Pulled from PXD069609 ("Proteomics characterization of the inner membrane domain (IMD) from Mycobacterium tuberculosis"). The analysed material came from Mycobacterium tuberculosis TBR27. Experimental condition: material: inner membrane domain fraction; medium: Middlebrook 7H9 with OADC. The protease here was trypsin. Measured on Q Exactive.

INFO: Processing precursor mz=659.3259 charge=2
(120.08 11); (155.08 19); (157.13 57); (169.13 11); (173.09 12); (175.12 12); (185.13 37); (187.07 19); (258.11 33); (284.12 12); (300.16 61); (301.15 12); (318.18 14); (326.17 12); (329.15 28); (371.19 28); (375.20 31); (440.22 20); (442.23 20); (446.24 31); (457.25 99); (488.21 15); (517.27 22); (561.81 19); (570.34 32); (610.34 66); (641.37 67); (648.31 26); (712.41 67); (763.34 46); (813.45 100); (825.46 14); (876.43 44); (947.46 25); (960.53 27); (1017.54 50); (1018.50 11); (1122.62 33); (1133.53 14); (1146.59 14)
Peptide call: ALDAAIDMAAGNGK, 99%
Modifications: none
Chemical formula: C54H92N16O20S
Precursor mass error: -1.7 ppm
Backbone bonds with an ion: 10 of 13
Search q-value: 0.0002
Source protein: Translation initiation factor IF-2 (infB, P9WKK1)
Measured neutral mass: 1316.637 Da
Stretches of unproven order: A1-L2, N12-K14
Peak labels: a2 157.13, b2 185.13, int DAA 258.11, b3 300.16, b3 iso1 301.15, y3 318.18, b4 371.19, y4 375.20, b5 442.23, y5 446.24, y6 517.27, y7 648.31, y8 763.34, y9 876.43, y10 947.46, y11 1018.50, y12 1133.53